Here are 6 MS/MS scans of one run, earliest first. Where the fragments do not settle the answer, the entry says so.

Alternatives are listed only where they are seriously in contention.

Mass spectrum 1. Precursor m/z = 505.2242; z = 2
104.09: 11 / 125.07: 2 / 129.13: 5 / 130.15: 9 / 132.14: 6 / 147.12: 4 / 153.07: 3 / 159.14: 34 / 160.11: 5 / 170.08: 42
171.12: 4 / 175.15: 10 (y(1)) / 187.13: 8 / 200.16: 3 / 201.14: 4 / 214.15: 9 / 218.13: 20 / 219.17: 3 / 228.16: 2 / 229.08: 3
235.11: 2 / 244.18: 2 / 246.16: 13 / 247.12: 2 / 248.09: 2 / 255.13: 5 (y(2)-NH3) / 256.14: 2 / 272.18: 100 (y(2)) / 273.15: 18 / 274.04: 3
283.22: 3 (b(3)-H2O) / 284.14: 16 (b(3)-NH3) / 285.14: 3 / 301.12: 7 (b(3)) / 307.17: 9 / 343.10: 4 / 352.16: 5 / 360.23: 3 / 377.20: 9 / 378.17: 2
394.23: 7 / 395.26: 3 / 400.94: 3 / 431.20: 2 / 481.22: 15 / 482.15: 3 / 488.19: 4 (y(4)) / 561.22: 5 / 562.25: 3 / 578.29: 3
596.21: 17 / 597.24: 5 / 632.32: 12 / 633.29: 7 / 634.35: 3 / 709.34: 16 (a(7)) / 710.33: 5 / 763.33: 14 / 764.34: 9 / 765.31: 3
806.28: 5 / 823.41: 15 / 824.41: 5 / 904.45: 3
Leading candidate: NDAGYSEPR via the M+1 peak (0.60); else other (0.40)

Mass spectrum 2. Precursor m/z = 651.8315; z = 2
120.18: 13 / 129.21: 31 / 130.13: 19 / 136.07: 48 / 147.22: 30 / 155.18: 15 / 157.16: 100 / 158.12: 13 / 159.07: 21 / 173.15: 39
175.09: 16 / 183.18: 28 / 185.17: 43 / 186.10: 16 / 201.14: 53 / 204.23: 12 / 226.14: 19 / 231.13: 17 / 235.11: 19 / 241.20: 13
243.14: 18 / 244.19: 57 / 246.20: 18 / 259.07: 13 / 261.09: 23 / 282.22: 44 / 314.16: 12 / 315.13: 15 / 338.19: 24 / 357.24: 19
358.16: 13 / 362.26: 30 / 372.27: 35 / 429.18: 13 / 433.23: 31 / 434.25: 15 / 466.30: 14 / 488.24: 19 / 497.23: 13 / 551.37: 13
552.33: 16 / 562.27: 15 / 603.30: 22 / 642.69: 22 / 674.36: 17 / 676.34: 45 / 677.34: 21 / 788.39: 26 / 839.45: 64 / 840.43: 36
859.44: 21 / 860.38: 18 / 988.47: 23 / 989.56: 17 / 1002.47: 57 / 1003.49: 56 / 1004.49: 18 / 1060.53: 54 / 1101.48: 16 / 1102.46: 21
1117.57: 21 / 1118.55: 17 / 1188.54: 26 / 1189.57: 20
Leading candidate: none found

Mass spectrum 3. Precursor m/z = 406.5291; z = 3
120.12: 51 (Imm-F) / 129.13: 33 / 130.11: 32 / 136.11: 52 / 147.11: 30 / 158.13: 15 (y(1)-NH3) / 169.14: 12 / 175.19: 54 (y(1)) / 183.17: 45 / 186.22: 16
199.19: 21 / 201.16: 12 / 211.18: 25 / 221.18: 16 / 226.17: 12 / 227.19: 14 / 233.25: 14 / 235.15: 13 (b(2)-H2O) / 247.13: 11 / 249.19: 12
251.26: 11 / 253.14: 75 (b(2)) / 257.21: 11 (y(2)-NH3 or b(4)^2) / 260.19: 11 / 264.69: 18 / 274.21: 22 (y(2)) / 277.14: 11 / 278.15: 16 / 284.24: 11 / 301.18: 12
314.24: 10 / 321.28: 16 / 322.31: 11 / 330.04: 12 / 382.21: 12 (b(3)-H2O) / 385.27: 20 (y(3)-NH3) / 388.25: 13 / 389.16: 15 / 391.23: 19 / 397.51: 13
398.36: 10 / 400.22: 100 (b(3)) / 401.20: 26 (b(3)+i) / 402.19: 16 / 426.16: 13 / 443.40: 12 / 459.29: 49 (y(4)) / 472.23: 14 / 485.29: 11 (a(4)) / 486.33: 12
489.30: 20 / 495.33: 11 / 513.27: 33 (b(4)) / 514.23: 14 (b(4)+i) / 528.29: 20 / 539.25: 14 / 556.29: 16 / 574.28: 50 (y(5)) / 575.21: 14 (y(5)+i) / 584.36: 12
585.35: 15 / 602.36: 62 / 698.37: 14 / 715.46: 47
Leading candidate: DHFLMDGQVR (0.98)
Calculated mass: 1216.5659 Da | Precursor error: -0.3 ppm | Order not shown by the fragments: D1-H2, G7-Q8

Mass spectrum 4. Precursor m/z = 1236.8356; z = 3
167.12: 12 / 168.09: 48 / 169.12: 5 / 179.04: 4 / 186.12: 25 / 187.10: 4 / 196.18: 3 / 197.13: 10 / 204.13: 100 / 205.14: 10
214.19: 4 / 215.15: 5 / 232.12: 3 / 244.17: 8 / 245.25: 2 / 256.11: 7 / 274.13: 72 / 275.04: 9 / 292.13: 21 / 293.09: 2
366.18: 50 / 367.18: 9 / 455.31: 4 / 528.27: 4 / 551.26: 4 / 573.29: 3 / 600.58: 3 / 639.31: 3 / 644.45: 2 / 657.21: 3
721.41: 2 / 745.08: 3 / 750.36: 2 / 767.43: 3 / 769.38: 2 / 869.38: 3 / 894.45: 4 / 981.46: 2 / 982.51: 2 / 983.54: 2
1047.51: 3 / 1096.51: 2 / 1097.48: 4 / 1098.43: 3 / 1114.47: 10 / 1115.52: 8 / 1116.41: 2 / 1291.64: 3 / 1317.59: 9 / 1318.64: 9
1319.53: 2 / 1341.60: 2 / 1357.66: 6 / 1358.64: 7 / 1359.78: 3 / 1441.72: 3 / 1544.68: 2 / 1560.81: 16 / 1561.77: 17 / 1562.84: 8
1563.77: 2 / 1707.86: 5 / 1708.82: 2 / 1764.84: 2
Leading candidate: unassigned

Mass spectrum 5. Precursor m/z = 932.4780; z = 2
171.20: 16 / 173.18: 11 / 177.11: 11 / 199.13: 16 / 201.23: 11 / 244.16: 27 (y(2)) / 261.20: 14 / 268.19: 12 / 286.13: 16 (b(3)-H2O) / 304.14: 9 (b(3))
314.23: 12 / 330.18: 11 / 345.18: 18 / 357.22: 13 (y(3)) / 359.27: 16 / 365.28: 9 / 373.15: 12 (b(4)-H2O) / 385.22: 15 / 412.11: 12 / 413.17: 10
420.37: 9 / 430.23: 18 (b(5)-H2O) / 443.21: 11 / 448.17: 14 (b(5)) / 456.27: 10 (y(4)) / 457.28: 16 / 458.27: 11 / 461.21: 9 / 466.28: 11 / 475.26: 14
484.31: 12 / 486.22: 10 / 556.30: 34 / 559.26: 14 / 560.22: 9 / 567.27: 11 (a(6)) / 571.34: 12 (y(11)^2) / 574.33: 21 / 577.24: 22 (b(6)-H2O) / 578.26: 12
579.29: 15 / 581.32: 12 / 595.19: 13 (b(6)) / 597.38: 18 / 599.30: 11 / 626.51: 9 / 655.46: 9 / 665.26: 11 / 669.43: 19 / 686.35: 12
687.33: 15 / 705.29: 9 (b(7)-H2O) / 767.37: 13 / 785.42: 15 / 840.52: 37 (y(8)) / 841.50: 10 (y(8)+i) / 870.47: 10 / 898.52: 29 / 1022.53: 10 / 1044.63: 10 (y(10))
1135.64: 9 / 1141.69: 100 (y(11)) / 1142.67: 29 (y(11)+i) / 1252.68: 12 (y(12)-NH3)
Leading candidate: SDTSGFQPGFPSLSVLPK (0.99)
Calculated mass: 1862.9414 Da | Precursor error: +0.0 ppm | Order not shown by the fragments: S1-T3, S4-G5, G9-F10, P11-S14, P17-K18

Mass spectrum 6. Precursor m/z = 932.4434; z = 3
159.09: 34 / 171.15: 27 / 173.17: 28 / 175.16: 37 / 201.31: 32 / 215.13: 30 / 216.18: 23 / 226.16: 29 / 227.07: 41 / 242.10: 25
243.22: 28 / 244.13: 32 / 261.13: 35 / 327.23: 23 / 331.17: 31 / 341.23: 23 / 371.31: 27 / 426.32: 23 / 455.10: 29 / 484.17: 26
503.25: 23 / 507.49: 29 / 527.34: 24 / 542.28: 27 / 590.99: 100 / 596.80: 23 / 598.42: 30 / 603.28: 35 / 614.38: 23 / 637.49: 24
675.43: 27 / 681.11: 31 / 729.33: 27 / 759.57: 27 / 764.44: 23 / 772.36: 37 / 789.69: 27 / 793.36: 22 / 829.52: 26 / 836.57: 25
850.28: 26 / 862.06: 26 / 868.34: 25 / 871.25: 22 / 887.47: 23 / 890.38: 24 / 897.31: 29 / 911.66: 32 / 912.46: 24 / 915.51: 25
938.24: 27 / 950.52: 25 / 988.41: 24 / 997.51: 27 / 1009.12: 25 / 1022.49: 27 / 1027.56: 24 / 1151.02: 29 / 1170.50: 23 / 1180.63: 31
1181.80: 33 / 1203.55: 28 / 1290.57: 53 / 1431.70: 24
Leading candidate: no reliable match

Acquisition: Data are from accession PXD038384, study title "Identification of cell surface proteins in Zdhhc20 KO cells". Origin (species): Mus musculus. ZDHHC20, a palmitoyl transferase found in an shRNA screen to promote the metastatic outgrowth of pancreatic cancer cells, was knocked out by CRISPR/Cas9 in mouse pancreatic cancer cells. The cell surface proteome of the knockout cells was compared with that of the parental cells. Recorded for this sample: material: pancreatic cancer cells; genotype: wild type (parental); extract: cell surface biotinylation enrichment. The proteins were cleaved with trypsin. Fragmentation by HCD; spectra measured on Orbitrap Fusion Lumos. MS2 resolution: low (0.5 m/z tolerance).